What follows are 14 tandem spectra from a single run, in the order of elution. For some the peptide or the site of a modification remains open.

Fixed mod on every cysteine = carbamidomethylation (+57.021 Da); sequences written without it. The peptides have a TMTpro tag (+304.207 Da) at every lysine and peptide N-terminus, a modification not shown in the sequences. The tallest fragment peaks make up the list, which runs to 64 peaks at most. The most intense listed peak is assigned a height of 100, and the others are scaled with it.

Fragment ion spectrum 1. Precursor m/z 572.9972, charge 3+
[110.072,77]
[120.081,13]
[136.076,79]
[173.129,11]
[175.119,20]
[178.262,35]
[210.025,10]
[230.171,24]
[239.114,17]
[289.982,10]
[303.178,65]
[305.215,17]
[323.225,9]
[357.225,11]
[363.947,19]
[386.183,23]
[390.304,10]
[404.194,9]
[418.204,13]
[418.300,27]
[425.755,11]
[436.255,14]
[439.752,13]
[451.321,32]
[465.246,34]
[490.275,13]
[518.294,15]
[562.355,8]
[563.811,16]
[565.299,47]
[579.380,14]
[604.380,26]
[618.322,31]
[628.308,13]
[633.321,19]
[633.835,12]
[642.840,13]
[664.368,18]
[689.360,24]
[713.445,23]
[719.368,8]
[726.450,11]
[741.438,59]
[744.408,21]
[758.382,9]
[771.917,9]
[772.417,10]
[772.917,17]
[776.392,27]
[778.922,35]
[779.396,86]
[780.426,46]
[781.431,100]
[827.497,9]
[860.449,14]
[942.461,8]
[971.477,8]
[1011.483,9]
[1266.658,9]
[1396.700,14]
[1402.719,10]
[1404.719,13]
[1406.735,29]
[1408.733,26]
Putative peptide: RWNETFQK 0.90
Assigned peaks: {"imm F": 120.081, "whole tag": 305.215, "y1": 451.321, "y2-NH3": 562.355, "y2": 579.380, "b7^2+": 633.835, "y3": 726.450, "b3-NH3": 744.408, "y4": 827.497, "b7": 1266.658}

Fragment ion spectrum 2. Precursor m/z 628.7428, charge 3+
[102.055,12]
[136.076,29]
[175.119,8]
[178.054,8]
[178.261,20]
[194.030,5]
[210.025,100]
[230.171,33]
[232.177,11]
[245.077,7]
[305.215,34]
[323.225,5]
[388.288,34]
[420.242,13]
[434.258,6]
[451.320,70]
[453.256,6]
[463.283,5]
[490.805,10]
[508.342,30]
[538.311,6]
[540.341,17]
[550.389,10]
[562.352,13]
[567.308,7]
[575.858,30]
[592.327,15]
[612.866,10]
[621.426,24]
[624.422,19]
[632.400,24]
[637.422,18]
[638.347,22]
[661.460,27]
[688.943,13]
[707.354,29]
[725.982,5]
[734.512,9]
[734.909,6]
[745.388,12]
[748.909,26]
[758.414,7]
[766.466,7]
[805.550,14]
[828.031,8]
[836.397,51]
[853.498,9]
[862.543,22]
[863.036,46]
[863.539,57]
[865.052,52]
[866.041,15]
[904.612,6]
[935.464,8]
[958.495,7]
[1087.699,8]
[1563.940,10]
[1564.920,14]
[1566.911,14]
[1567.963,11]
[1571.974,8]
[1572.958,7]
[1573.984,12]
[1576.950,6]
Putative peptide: ENKVAIIGK 0.99
Assigned peaks: {"imm E": 102.055, "whole tag": 305.215, "b1": 434.258, "y1": 451.320, "b3^2+": 490.805, "y2": 508.342, "b4^2+": 540.341, "b5^2+": 575.858, "y3": 621.426, "b6^2+": 632.400, "b7^2+": 688.943, "y8^2+": 725.982, "y4": 734.512, "y5": 805.550, "y6": 904.612}

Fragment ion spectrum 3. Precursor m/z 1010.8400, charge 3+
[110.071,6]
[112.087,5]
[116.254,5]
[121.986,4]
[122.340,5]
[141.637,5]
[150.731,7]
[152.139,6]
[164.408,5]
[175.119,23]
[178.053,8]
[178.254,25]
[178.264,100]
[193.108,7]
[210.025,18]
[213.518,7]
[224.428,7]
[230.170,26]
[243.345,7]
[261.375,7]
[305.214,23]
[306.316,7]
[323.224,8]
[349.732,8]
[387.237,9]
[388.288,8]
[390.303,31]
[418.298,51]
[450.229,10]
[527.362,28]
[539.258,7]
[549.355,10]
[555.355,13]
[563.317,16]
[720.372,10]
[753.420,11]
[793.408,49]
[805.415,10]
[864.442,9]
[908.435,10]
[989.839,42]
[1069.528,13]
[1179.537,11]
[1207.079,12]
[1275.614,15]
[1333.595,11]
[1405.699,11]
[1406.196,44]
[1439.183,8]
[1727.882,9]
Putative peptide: LHM[Oxidation]DMENLQEEKDTEISSTR 0.50; alternatively LHMDM[Oxidation]ENLQEEKDTEISSTR 0.40
Assigned peaks (top candidate): {"imm H": 110.071, "imm R-NH3": 112.087, "y1": 175.119, "whole tag": 305.214, "a1": 390.303, "b1": 418.298, "y4": 450.229, "a2": 527.362, "b6^2+": 539.258, "b2": 555.355, "y5": 563.317, "b4-CH4SO": 753.420, "y7": 793.408, "y8": 908.435}

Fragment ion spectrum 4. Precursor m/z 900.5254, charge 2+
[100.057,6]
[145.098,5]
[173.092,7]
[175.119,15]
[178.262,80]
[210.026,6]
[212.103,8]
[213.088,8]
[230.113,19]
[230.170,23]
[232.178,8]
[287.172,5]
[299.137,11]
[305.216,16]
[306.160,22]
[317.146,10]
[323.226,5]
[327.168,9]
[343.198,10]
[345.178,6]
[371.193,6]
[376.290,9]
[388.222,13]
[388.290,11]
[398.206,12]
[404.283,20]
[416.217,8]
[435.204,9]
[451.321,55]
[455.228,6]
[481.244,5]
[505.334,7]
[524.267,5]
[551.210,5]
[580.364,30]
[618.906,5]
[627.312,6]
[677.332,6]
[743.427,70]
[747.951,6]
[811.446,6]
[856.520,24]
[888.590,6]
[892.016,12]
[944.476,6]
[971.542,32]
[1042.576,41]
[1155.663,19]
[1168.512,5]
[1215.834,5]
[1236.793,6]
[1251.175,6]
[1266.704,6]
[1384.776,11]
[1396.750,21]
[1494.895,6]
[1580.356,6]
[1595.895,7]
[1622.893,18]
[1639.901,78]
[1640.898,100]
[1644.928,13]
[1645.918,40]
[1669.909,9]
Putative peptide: VTWKLEEMR 0.90
Assigned peaks: {"y1": 175.119, "whole tag": 305.216, "y2": 306.160, "a1": 376.290, "b1": 404.283, "y3": 435.204, "b2": 505.334, "b5^2+": 618.906, "y5": 677.332, "b7^2+": 747.951, "parent-NH3^2+": 892.016, "b5": 1236.793, "y8": 1396.750, "b7": 1494.895}

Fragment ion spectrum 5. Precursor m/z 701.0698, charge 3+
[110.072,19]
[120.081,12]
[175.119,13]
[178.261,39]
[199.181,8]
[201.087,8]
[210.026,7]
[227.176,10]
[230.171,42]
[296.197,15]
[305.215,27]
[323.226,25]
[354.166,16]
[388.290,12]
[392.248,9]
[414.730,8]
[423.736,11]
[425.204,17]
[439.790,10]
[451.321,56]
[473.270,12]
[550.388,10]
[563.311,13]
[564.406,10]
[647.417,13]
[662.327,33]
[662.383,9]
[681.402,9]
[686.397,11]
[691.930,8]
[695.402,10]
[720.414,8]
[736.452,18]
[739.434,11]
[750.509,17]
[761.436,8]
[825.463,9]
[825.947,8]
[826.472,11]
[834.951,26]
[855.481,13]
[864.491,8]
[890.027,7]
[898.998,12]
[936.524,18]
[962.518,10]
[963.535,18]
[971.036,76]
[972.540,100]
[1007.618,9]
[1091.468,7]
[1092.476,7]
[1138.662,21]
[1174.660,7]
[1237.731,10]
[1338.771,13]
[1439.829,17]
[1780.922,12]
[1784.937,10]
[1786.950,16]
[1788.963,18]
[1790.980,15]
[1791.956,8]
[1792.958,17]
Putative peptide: SGNVTTVMETIGRK 0.99
Assigned peaks: {"whole tag": 305.215, "b1": 392.248, "y5^2+": 439.790, "y1": 451.321, "b3": 563.311, "y3-NH3": 647.417, "b4": 662.383, "parent-NH3^3+": 695.402, "y10^2+": 720.414, "y11-NH3^2+": 761.436, "b13^2+": 825.947, "y13^2+": 855.481, "b7": 963.535, "y6": 1007.618, "y7": 1138.662, "y8": 1237.731, "y9": 1338.771, "y10": 1439.829}

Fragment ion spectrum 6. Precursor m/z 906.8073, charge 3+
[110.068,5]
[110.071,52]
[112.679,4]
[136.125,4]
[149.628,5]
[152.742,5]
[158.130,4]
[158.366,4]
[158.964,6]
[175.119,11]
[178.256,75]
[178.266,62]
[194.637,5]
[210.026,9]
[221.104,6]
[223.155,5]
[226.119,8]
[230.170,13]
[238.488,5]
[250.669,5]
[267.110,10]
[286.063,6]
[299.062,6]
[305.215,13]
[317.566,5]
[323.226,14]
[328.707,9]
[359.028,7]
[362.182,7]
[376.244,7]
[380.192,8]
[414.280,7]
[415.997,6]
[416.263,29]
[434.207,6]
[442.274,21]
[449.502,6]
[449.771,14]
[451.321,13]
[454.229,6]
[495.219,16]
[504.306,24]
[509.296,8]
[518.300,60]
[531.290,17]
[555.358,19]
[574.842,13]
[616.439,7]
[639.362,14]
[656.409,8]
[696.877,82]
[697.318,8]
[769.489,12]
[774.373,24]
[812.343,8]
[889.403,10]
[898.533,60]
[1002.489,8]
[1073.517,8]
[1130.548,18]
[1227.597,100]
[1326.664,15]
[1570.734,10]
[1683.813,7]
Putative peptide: HITLEHLEDVPGALDQDDLQR 0.99
Assigned peaks: {"imm H": 110.071, "y1": 175.119, "int PGA": 226.119, "int EH": 267.110, "whole tag": 305.215, "b3^2+": 328.707, "int LEH-H2O": 362.182, "b4-H2O^2+": 376.244, "int LEH": 380.192, "a1": 414.280, "y3": 416.263, "b1": 442.274, "b5^2+": 449.771, "int PGALD": 454.229, "int HLED": 495.219, "b6-H2O^2+": 509.296, "b6^2+": 518.300, "y4": 531.290, "b2": 555.358, "b7^2+": 574.842, "b8^2+": 639.362, "b3": 656.409, "b9^2+": 696.877, "b4": 769.489, "y6": 774.373, "y7": 889.403, "b5": 898.533, "y8": 1002.489, "y9": 1073.517, "y10": 1130.548, "y11": 1227.597, "y12": 1326.664, "y14": 1570.734, "y15": 1683.813}

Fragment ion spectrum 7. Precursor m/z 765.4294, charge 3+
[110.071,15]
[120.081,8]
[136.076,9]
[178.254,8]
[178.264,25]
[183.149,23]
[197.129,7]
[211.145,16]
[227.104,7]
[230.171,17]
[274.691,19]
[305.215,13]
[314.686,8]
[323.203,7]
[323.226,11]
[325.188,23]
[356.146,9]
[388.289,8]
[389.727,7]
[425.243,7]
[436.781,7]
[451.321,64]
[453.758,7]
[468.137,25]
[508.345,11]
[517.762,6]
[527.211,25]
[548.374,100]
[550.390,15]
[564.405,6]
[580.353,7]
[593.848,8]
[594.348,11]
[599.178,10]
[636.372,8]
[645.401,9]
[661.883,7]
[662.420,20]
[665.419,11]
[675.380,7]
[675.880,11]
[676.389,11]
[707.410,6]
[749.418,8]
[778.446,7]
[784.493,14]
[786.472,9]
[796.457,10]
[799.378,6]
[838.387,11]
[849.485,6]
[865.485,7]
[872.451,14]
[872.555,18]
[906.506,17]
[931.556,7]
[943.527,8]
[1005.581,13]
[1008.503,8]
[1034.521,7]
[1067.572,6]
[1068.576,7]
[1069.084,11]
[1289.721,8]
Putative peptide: SIMAAAGVPVVEGYHGK 0.90
Assigned peaks: {"imm H": 110.071, "imm Y": 136.076, "whole tag": 305.215, "y3^2+": 323.203, "int AGVP": 325.188, "int PVVE": 425.243, "y1": 451.321, "y2": 508.345, "b3": 636.372, "y3": 645.401, "b4": 707.410, "b5": 778.446, "b6": 849.485, "y5": 865.485, "b7": 906.506, "b8": 1005.581, "y9": 1289.721}

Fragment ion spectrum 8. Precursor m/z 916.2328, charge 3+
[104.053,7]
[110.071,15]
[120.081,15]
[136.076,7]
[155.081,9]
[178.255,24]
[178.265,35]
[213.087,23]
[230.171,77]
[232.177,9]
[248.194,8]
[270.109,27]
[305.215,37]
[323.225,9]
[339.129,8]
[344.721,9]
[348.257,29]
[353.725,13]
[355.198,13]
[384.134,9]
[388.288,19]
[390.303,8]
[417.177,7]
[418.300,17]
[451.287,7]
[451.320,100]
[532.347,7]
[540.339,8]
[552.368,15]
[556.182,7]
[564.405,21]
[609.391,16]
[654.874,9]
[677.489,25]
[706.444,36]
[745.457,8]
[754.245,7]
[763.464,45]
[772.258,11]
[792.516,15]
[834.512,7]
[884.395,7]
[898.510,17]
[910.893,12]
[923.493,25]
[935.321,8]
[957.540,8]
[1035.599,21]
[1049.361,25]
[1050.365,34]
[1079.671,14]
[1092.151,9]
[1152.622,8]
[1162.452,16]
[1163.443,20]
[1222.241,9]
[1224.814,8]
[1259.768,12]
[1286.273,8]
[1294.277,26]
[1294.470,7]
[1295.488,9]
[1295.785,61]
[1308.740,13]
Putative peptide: LNKDNDTLKDLLK 0.99
Assigned peaks: {"whole tag": 305.215, "a1": 390.303, "b1": 418.300, "y1": 451.320, "b2": 532.347, "b4^2+": 540.339, "y2": 564.405, "b6^2+": 654.874, "y3": 677.489, "y4": 792.516, "y9^2+": 834.512, "b10^2+": 1035.599, "b4": 1079.671, "b11^2+": 1092.151, "y5": 1224.814, "b6": 1308.740}

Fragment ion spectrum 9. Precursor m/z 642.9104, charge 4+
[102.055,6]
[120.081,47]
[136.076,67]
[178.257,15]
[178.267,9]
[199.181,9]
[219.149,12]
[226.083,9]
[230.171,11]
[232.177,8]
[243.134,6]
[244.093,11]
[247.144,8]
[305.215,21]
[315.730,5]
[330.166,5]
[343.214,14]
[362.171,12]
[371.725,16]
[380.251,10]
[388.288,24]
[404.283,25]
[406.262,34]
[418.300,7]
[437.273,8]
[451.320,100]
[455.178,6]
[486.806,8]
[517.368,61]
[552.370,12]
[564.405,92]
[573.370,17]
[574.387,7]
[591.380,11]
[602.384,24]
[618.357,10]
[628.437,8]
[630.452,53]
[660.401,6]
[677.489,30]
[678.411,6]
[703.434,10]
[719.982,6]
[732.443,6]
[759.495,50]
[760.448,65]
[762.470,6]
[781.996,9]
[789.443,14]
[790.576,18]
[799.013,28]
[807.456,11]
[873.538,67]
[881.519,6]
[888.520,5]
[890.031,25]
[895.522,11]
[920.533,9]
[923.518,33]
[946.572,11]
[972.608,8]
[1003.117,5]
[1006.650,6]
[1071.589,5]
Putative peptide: VIIENVGTKSELIIK 0.99
Assigned peaks: {"imm E": 102.055, "int EN-H2O": 226.083, "int IE": 243.134, "int EN": 244.093, "whole tag": 305.215, "int SEL": 330.166, "b1": 404.283, "y1": 451.320, "b2": 517.368, "y2": 564.405, "int GTK-H2O": 573.370, "int GTK": 591.380, "b3": 630.452, "y3": 677.489, "int GTKS": 678.411, "y7^2+": 719.982, "b4": 759.495, "int KSEL": 762.470, "b9^2+": 781.996, "y4": 790.576, "y9^2+": 799.013, "b5": 873.538, "b11-NH3^2+": 881.519, "b11^2+": 890.031, "b12^2+": 946.572, "b6": 972.608, "b13^2+": 1003.117, "y6": 1006.650}

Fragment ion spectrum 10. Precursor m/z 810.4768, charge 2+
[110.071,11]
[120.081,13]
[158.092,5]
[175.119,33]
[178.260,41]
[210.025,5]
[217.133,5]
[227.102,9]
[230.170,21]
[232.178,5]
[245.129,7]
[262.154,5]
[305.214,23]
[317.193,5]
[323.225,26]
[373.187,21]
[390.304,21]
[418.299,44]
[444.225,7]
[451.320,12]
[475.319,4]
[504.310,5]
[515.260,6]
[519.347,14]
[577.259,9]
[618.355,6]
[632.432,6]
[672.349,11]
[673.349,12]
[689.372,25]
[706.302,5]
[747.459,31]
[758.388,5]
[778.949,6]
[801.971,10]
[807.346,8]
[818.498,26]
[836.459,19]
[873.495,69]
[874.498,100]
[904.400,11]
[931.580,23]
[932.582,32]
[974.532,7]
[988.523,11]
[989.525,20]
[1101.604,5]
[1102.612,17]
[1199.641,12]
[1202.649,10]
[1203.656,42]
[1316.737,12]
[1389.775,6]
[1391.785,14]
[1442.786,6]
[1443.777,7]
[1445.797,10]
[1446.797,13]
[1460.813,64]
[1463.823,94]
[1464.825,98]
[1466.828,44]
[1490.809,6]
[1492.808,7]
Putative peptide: LTIDALPFQAAR 0.99
Assigned peaks: {"imm F": 120.081, "y1-NH3": 158.092, "y1": 175.119, "whole tag": 305.214, "y3": 317.193, "int PFQ": 373.187, "a1": 390.304, "b1": 418.299, "int PFQA": 444.225, "int PFQAA": 515.260, "b2": 519.347, "b3": 632.432, "y6-NH3": 672.349, "y6": 689.372, "b4": 747.459, "parent-NH3^2+": 801.971, "b5": 818.498, "y8": 873.495, "b6": 931.580, "y9": 988.523, "y10": 1101.604, "y11": 1202.649}

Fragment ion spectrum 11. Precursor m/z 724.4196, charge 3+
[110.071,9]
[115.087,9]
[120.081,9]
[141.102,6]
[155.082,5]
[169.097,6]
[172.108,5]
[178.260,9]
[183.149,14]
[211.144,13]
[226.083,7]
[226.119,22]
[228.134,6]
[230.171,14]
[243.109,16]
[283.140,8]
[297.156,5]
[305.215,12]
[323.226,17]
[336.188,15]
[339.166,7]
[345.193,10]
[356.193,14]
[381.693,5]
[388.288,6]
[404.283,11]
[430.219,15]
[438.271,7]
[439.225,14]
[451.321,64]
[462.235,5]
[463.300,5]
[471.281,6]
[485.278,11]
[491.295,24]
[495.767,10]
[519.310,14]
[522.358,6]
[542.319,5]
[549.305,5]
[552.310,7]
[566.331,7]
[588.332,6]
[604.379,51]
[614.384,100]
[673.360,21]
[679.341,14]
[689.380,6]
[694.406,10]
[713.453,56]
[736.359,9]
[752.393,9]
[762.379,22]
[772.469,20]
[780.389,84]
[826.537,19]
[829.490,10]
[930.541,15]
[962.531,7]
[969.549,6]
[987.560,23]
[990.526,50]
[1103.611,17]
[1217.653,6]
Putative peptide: VDCTPLLNQLVYK 0.99
Assigned peaks: {"int PL-CO": 183.149, "int PL": 211.144, "int LN": 228.134, "int NQ": 243.109, "whole tag": 305.215, "int LNQ": 356.193, "b1": 404.283, "int PLLN": 438.271, "y1": 451.321, "b2": 519.310, "int PLLNQ": 566.331, "y2": 614.384, "b3": 679.341, "y3": 713.453, "a4": 752.393, "b4-H2O": 762.379, "b4": 780.389, "y4": 826.537, "a6": 962.531, "b6": 990.526, "b7": 1103.611, "b8": 1217.653}

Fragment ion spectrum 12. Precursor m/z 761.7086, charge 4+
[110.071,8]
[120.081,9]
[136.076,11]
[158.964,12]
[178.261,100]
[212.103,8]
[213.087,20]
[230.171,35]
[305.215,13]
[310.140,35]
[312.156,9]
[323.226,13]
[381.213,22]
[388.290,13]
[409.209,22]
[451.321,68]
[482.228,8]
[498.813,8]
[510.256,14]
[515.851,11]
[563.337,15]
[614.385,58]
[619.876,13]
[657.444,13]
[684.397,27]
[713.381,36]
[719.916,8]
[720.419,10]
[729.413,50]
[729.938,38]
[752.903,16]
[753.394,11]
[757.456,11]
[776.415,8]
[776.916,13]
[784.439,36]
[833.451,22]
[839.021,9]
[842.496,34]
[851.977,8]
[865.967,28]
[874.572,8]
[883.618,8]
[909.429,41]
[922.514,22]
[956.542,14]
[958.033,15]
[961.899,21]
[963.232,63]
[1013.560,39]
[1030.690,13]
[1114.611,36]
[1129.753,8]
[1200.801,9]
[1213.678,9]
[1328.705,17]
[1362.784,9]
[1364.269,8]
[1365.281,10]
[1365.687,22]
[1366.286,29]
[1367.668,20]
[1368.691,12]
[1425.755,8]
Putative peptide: MKQELEAEYLAVFKK 0.99
Assigned peaks: {"imm F": 120.081, "imm Y": 136.076, "whole tag": 305.215, "y1": 451.321, "b3^2+": 498.813, "y3^2+": 515.851, "b4^2+": 563.337, "b5^2+": 619.876, "y6^2+": 657.444, "b6^2+": 684.397, "b7^2+": 719.916, "b7^2+ isotope": 720.419, "parent-NH3^4+": 757.456, "b8^2+": 784.439, "y9^2+": 839.021, "b9^2+": 865.967, "y2": 883.618, "b10^2+": 922.514, "b11^2+": 958.033, "y3": 1030.690, "y4": 1129.753, "y5": 1200.801}

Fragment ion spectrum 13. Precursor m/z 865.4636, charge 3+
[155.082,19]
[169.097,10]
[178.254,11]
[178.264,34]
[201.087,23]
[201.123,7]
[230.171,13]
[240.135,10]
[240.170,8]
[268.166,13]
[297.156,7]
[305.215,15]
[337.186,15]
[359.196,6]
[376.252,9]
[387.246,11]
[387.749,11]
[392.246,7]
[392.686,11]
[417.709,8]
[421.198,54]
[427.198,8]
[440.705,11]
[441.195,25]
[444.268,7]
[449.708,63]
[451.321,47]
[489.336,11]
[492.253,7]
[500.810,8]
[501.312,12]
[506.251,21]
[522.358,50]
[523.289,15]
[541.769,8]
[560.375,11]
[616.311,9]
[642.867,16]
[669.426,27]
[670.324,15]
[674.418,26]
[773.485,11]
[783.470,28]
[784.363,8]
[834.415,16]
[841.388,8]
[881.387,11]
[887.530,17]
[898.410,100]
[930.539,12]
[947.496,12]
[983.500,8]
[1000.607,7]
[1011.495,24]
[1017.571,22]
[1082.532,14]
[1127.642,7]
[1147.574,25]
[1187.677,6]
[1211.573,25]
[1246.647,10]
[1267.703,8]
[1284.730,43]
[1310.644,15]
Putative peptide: SMM[Oxidation]NGGLAEVPGLSFNFAK 0.95
Assigned peaks: {"int PG": 155.082, "int AE": 201.087, "int LS": 201.123, "int PGL": 268.166, "whole tag": 305.215, "b1": 392.246, "y1": 451.321, "y2": 522.358, "b2": 523.289, "int PGLSFN": 616.311, "y9^2+": 642.867, "y3": 669.426, "b3": 670.324, "y4": 783.470, "b4": 784.363, "b6-CH4SO": 834.415, "b5": 841.388, "b6-NH3": 881.387, "b6": 898.410, "y5": 930.539, "b7-CH4SO": 947.496, "a7": 983.500, "b7": 1011.495, "y6": 1017.571, "b8": 1082.532, "b9-CH4SO": 1147.574, "y8": 1187.677, "b9": 1211.573, "b10-CH4SO": 1246.647, "y9-NH3": 1267.703, "y9": 1284.730, "b10": 1310.644}

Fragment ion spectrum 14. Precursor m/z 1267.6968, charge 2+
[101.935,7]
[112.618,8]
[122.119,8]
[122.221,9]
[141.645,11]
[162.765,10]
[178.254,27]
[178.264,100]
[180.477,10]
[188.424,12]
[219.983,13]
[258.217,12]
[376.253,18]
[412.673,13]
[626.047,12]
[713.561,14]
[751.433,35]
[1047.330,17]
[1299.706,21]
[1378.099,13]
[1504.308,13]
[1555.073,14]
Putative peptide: AFLDFHSLPYQVVEVNPVR 0.60; alternatively another sequence or form 0.40
Assigned peaks: {"b1": 376.253, "b4": 751.433, "y11": 1299.706}

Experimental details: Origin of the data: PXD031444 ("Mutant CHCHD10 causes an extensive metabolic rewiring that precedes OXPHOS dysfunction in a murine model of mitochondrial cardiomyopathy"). The sample was obtained from Mus musculus. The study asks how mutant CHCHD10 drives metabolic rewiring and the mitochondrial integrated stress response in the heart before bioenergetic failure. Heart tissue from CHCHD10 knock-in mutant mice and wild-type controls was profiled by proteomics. The sample: material: heart. Proteins were subjected to digestion with trypsin. Acquired on Orbitrap Fusion Lumos with HCD.